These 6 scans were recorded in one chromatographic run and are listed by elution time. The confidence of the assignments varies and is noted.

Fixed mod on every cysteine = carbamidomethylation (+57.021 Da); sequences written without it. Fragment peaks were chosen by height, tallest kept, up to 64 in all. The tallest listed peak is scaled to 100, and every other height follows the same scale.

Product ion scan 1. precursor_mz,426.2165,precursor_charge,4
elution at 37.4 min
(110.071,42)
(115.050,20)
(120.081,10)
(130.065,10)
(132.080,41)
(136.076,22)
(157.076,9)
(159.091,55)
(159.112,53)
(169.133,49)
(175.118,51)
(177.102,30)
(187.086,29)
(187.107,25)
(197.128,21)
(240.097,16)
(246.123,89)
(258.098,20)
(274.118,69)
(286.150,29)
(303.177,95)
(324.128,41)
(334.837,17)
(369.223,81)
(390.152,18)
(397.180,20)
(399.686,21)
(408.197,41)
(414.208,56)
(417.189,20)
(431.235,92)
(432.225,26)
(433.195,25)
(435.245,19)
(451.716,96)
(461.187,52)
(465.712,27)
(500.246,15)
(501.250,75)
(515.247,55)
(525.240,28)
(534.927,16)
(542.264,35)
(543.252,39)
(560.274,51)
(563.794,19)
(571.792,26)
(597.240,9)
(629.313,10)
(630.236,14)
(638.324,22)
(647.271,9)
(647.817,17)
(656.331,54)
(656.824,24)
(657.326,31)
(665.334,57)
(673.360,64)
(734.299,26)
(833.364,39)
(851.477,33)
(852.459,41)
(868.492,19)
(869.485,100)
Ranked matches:
1) VSWADHHPVLQ[Deamidated]QQR, probability 60%
2) VSWADHHPVLQQ[Deamidated]QR, probability 40%
Same sequence; the site is what is uncertain.
Annotation (first sequence):
(110.071,42) immonium H
(115.050,20) ?
(120.081,10) ?
(130.065,10) ?
(132.080,41) ?
(136.076,22) ?
(157.076,9) ?
(159.091,55) immonium W
(159.112,53) a2+
(169.133,49) int. PV-CO
(175.118,51) y1+
(177.102,30) ?
(187.086,29) ?
(187.107,25) b2+
(197.128,21) int. PV
(240.097,16) ?
(246.123,89) int. SW-CO
(258.098,20) ?
(274.118,69) int. SW
(286.150,29) y2-NH3+
(303.177,95) y2+
(324.128,41) int. ADH
(334.837,17) ?
(369.223,81) ?
(390.152,18) int. DHH
(397.180,20) ?
(399.686,21) ?
(408.197,41) ?
(414.208,56) y3-NH3+
(417.189,20) b7++
(431.235,92) y3+
(432.225,26) ?
(433.195,25) ?
(435.245,19) y7++
(451.716,96) ?
(461.187,52) int. ADHH
(465.712,27) b8++
(500.246,15) ?
(501.250,75) ?
(515.247,55) b9++
(525.240,28) ?
(534.927,16) y13+++
(542.264,35) y4-H2O+
(543.252,39) y4-NH3+
(560.274,51) y4+
(563.794,19) y9-NH3++
(571.792,26) b10++
(597.240,9) ?
(629.313,10) ?
(630.236,14) ?
(638.324,22) ?
(647.271,9) ?
(647.817,17) ?
(656.331,54) y5-NH3+
(656.824,24) y11-NH3++
(657.326,31) y11-NH3++ isotope
(665.334,57) y11++
(673.360,64) y5+
(734.299,26) ?
(833.364,39) b7+
(851.477,33) ?
(852.459,41) y7-NH3+
(868.492,19) ?
(869.485,100) y7+

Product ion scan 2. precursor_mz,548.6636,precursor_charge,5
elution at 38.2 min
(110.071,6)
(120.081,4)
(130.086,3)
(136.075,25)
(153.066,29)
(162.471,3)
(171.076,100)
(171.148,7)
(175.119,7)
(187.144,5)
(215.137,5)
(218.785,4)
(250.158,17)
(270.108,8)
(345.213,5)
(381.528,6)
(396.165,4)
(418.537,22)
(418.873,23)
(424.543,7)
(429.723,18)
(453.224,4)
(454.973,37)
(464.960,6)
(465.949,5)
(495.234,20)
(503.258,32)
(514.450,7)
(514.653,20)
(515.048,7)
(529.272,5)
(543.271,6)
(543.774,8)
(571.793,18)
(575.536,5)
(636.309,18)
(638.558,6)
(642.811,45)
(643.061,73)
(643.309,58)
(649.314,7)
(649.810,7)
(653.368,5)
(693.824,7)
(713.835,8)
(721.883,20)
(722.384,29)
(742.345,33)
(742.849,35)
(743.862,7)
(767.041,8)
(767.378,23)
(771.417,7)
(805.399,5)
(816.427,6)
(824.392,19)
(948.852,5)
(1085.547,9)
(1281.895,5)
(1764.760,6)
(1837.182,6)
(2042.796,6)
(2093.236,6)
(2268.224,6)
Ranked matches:
1) [Acetyl]-EPGDQRPLGTYPDEHFTEEAPRR, probability 90%
Annotation:
(110.071,6) immonium H
(120.081,4) immonium F
(130.086,3) ?
(136.075,25) immonium Y
(153.066,29) ?
(162.471,3) ?
(171.076,100) ?
(171.148,7) ?
(175.119,7) y1+
(187.144,5) ?
(215.137,5) ?
(218.785,4) ?
(250.158,17) y4++
(270.108,8) int. PGD
(345.213,5) ?
(381.528,6) y9+++
(396.165,4) ?
(418.537,22) ?
(418.873,23) ?
(424.543,7) y10+++
(429.723,18) y7++
(453.224,4) ?
(454.973,37) ?
(464.960,6) ?
(465.949,5) ?
(495.234,20) y12+++
(503.258,32) y8++
(514.450,7) y22^5
(514.653,20) y22^5 isotope
(515.048,7) ?
(529.272,5) ?
(543.271,6) ?
(543.774,8) ?
(571.793,18) y9++
(575.536,5) ?
(636.309,18) y10++
(638.558,6) ?
(642.811,45) ?
(643.061,73) ?
(643.309,58) ?
(649.314,7) ?
(649.810,7) ?
(653.368,5) ?
(693.824,7) y11++
(713.835,8) ?
(721.883,20) ?
(722.384,29) ?
(742.345,33) y12++
(742.849,35) y12++ isotope
(743.862,7) ?
(767.041,8) y19+++
(767.378,23) ?
(771.417,7) ?
(805.399,5) y20+++
(816.427,6) ?
(824.392,19) y21+++
(948.852,5) ?
(1085.547,9) ?
(1281.895,5) ?
(1764.760,6) ?
(1837.182,6) ?
(2042.796,6) ?
(2093.236,6) ?
(2268.224,6) ?

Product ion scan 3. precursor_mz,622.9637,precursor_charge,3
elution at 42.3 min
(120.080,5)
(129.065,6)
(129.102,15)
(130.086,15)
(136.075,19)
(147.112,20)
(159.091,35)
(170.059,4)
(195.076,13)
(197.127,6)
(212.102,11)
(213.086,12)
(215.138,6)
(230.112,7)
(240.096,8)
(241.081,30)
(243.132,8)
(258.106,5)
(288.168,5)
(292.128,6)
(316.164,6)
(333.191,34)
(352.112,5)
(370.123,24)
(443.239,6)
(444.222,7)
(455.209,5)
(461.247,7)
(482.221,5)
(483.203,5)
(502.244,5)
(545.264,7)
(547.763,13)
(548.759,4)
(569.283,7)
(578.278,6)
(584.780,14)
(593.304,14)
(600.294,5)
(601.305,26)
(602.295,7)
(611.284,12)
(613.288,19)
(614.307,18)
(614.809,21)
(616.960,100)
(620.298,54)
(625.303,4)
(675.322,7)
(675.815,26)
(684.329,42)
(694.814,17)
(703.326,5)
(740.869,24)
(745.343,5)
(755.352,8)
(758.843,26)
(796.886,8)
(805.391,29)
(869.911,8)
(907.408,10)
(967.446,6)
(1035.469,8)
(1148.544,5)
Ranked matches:
1) QEELQARQEMYQWK, probability 99%
Annotation:
(120.080,5) ?
(129.065,6) ?
(129.102,15) y1-H2O+
(130.086,15) y1-NH3+
(136.075,19) immonium Y
(147.112,20) y1+
(159.091,35) immonium W
(170.059,4) ?
(195.076,13) ?
(197.127,6) ?
(212.102,11) ?
(213.086,12) ?
(215.138,6) int. EL-CO
(230.112,7) a2+
(240.096,8) b2-H2O+
(241.081,30) b2-NH3+
(243.132,8) int. EL
(258.106,5) b2+
(288.168,5) ?
(292.128,6) int. YQ
(316.164,6) y2-NH3+
(333.191,34) y2+
(352.112,5) ?
(370.123,24) b3-NH3+
(443.239,6) y3-H2O+
(444.222,7) y3-NH3+
(455.209,5) ?
(461.247,7) y3+
(482.221,5) b4-H2O+
(483.203,5) b4-NH3+
(502.244,5) ?
(545.264,7) ?
(547.763,13) b9-H2O++
(548.759,4) ?
(569.283,7) ?
(578.278,6) ?
(584.780,14) y8++
(593.304,14) ?
(600.294,5) ?
(601.305,26) ?
(602.295,7) ?
(611.284,12) ?
(613.288,19) b10-H2O++
(614.307,18) ?
(614.809,21) ?
(616.960,100) parent-H2O+++
(620.298,54) y9++
(625.303,4) ?
(675.322,7) y10-H2O++
(675.815,26) y10-NH3++
(684.329,42) y10++
(694.814,17) b11-H2O++
(703.326,5) ?
(740.869,24) y11++
(745.343,5) ?
(755.352,8) y5+
(758.843,26) b12-H2O++
(796.886,8) ?
(805.391,29) y12++
(869.911,8) y13++
(907.408,10) ?
(967.446,6) ?
(1035.469,8) ?
(1148.544,5) ?

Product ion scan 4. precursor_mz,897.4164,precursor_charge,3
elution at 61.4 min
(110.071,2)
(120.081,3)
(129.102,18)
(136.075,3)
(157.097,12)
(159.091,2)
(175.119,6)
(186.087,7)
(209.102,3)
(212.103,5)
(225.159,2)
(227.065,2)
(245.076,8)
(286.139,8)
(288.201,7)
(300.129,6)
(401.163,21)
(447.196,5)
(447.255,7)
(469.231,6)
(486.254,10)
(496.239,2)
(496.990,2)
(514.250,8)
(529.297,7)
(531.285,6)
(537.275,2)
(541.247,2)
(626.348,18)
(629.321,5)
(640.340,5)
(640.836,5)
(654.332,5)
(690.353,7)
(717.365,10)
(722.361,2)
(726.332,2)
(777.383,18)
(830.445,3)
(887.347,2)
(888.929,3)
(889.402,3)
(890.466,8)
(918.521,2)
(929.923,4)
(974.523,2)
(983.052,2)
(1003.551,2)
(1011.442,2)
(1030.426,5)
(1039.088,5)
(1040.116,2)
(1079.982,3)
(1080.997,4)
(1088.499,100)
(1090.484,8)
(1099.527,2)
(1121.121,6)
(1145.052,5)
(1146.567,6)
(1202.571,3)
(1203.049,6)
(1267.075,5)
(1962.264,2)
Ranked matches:
1) GVEDIPGYYYRDDGMQIWGAVER picked at isotope +1, probability 90%
Annotation:
(110.071,2) ?
(120.081,3) ?
(129.102,18) a2+
(136.075,3) immonium Y
(157.097,12) b2+
(159.091,2) immonium W
(175.119,6) y1+
(186.087,7) ?
(209.102,3) ?
(212.103,5) ?
(225.159,2) ?
(227.065,2) int. ED-H2O
(245.076,8) int. ED
(286.139,8) b3+
(288.201,7) ?
(300.129,6) ?
(401.163,21) b4+
(447.196,5) ?
(447.255,7) ?
(469.231,6) ?
(486.254,10) a5+
(496.239,2) b5-H2O+
(496.990,2) ?
(514.250,8) b5+
(529.297,7) ?
(531.285,6) y5+
(537.275,2) ?
(541.247,2) ?
(626.348,18) ?
(629.321,5) ?
(640.340,5) ?
(640.836,5) ?
(654.332,5) ?
(690.353,7) ?
(717.365,10) y6+
(722.361,2) ?
(726.332,2) ?
(777.383,18) ?
(830.445,3) y7+
(887.347,2) ?
(888.929,3) ?
(889.402,3) ?
(890.466,8) ?
(918.521,2) ?
(929.923,4) y15++
(974.523,2) ?
(983.052,2) ?
(1003.551,2) ?
(1011.442,2) ?
(1030.426,5) ?
(1039.088,5) ?
(1040.116,2) ?
(1079.982,3) b18++
(1080.997,4) ?
(1088.499,100) y18++
(1090.484,8) ?
(1099.527,2) ?
(1121.121,6) ?
(1145.052,5) y19++
(1146.567,6) y10+
(1202.571,3) ?
(1203.049,6) ?
(1267.075,5) y21++
(1962.264,2) ?

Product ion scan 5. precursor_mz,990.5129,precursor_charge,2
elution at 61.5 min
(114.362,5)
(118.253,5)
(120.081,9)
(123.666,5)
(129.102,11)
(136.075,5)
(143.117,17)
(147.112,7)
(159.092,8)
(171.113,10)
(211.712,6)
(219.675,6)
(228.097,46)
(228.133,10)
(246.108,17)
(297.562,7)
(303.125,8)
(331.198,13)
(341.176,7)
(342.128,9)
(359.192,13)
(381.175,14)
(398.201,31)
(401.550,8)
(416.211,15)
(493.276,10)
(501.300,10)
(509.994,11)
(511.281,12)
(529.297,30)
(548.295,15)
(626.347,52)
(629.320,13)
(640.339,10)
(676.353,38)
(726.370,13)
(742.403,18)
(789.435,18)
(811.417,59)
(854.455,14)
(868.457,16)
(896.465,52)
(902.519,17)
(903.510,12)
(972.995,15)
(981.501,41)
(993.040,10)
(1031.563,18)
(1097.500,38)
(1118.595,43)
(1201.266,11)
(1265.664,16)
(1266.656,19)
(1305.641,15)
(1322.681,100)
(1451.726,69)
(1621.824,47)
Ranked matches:
1) STGIGIEGFSELIQRNMK, probability 99%
Annotation:
(114.362,5) ?
(118.253,5) ?
(120.081,9) immonium F
(123.666,5) ?
(129.102,11) y1-H2O+
(136.075,5) ?
(143.117,17) int. GI-CO
(147.112,7) y1+
(159.092,8) ?
(171.113,10) int. GI
(211.712,6) ?
(219.675,6) ?
(228.097,46) b3-H2O+
(228.133,10) int. GIG
(246.108,17) b3+
(297.562,7) ?
(303.125,8) ?
(331.198,13) a4+
(341.176,7) ?
(342.128,9) ?
(359.192,13) b4+
(381.175,14) ?
(398.201,31) b5-H2O+
(401.550,8) ?
(416.211,15) b5+
(493.276,10) ?
(501.300,10) a6+
(509.994,11) ?
(511.281,12) b6-H2O+
(529.297,30) b6+
(548.295,15) y4+
(626.347,52) ?
(629.320,13) ?
(640.339,10) ?
(676.353,38) y5+
(726.370,13) y12++
(742.403,18) ?
(789.435,18) y6+
(811.417,59) y14++
(854.455,14) ?
(868.457,16) ?
(896.465,52) y16++
(902.519,17) y7+
(903.510,12) ?
(972.995,15) ?
(981.501,41) parent-H2O++
(993.040,10) ?
(1031.563,18) y8+
(1097.500,38) ?
(1118.595,43) y9+
(1201.266,11) ?
(1265.664,16) y10+
(1266.656,19) y10+ isotope
(1305.641,15) ?
(1322.681,100) y11+
(1451.726,69) y12+
(1621.824,47) y14+

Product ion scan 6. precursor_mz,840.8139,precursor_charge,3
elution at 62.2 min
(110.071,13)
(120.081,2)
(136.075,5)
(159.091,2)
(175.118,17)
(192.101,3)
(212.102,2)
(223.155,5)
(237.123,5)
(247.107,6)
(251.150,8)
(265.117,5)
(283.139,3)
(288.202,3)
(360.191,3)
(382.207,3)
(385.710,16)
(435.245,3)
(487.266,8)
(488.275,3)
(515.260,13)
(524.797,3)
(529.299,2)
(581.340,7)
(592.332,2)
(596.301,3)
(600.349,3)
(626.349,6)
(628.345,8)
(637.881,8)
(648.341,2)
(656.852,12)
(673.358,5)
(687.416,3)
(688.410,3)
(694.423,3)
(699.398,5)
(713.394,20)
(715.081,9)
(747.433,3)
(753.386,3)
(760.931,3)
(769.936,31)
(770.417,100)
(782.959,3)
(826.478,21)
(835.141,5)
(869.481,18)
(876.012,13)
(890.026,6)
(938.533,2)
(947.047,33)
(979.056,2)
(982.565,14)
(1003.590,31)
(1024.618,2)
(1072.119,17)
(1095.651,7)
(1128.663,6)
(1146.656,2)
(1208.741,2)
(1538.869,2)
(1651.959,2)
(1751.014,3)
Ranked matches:
1) YTLHINTLARELLIVPGQVVDR, probability 99%
Annotation:
(110.071,13) immonium H
(120.081,2) ?
(136.075,5) immonium Y
(159.091,2) ?
(175.118,17) y1+
(192.101,3) ?
(212.102,2) ?
(223.155,5) int. LH-CO
(237.123,5) a2+
(247.107,6) b2-H2O+
(251.150,8) int. LH
(265.117,5) b2+
(283.139,3) int. PGQ
(288.202,3) ?
(360.191,3) b3-H2O+
(382.207,3) int. VPGQ
(385.710,16) y7++
(435.245,3) y8++
(487.266,8) a4+
(488.275,3) ?
(515.260,13) b4+
(524.797,3) ?
(529.299,2) ?
(581.340,7) ?
(592.332,2) b10++
(596.301,3) int. PGQVVD
(600.349,3) a5+
(626.349,6) ?
(628.345,8) b5+
(637.881,8) ?
(648.341,2) b11-NH3++
(656.852,12) b11++
(673.358,5) y6+
(687.416,3) ?
(688.410,3) ?
(694.423,3) ?
(699.398,5) ?
(713.394,20) b12++
(715.081,9) y19+++
(747.433,3) ?
(753.386,3) y7-NH3+
(760.931,3) b13-H2O++
(769.936,31) b13++
(770.417,100) y7+
(782.959,3) y14++
(826.478,21) b14++
(835.141,5) parent-NH3+++
(869.481,18) y8+
(876.012,13) b15++
(890.026,6) y16++
(938.533,2) y17-NH3++
(947.047,33) y17++
(979.056,2) ?
(982.565,14) y9+
(1003.590,31) y18++
(1024.618,2) ?
(1072.119,17) y19++
(1095.651,7) y10+
(1128.663,6) y20++
(1146.656,2) ?
(1208.741,2) y11+
(1538.869,2) b13+
(1651.959,2) b14+
(1751.014,3) b15+

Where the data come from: The sample was obtained from Homo sapiens. The protease here was trypsin. For these spectra the fragmentation method was HCD.